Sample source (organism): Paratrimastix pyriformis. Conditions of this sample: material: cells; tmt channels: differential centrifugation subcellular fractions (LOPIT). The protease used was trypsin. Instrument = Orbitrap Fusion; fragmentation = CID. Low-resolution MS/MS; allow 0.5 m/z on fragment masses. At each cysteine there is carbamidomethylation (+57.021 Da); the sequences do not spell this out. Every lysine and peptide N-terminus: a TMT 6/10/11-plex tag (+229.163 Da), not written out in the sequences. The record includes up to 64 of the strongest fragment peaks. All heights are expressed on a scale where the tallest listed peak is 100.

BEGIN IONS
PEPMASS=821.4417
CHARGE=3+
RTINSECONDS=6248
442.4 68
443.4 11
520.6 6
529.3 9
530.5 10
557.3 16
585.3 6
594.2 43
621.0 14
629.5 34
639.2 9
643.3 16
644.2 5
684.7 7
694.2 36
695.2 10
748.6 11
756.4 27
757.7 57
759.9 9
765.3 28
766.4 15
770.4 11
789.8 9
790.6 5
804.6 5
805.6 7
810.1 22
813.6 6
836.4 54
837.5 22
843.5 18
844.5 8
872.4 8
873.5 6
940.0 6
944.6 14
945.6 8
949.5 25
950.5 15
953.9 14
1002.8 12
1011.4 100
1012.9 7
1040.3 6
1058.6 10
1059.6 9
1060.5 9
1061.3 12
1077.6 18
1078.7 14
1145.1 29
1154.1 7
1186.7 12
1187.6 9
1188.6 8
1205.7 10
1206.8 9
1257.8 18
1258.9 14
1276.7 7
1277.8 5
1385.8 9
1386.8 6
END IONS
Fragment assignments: y4 (442.4), y5 (557.3), y6 (694.2), y7 (765.3), y8 (836.4), y9 (949.5), y10 (1077.6), y11 (1205.7), y12 (1276.7), y14(2+) (759.9), b2 (529.3), b3 (643.3), b4 (756.4), b5 (843.5), b7 (1058.6), b8 (1186.7), b9 (1257.8), b9(2+) (629.5), b10 (1385.8), b11(2+) (757.7), b16(2+) (1011.4), b19(2+) (1145.1), b11-H2O(2+) (748.6), b6 or b15-H2O(2+) (944.6), y19(2+) or y10-NH3 (1060.5), y4 isotope (443.4), b3 isotope (644.2), y6 isotope (695.2), y7 isotope (766.4), y8 isotope (837.5), b5 isotope (844.5), y9 isotope (950.5), y10 isotope (1078.7), b8 isotope (1187.6), b9 isotope (1258.9), y12 isotope (1277.8), b10 isotope (1386.8)
Hits:
1. LWNLSTNQAQQIAAHDGPIR, secure, 99%
Modifications: only the fixed ones; Molecular formula: C105[13C]4H173N32[15N]O32; Calculated monoisotopic mass: 2461.3029 Da; Error: +0.2 ppm; Intensity explained: 74%; Cleavages seen: 16 of 19; Source protein: Uncharacterized protein (PAPYR_6715, A0ABQ8UEH8); Protein positions: 99-118; Measured neutral mass: 2461.303 Da; Order not shown by the fragments: L1-W2, G17-I19